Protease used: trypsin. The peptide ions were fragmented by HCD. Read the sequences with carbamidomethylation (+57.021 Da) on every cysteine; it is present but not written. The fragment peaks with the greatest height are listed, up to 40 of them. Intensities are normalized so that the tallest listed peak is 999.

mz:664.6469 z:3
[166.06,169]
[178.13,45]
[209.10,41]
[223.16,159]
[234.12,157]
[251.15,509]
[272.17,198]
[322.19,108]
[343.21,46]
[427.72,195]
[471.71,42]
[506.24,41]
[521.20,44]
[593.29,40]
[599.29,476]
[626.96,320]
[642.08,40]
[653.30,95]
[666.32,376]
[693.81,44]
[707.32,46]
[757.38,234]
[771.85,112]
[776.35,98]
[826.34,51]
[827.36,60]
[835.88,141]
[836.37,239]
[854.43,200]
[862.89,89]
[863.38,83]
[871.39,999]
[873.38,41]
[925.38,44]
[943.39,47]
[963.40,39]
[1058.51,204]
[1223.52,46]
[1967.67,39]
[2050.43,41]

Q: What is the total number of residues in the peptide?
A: A total of 15 residues.

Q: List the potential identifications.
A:
- LHAQYRPYHCPHCPR	99%

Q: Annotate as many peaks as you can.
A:
y(2)+ 272.17
y(5)+ 666.32
y(6)+ 826.34
y(7)+ 963.40
y(9)+ 1223.52
y(11)++ 771.85
y(12)++ 835.88
y(13)++ 871.39
b(2)+ 251.15
b(3)+ 322.19
y(12)-NH3++ 827.36
y(13)-NH3++ 862.89
a(2)+ 223.16
internal HA 209.10
y(12)++ M+1 836.37

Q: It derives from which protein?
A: Zinc finger protein 646 (ZNF646, O15015), residues 287 to 301.

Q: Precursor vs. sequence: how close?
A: Error +1.7 ppm vs. calculated m/z 664.6458.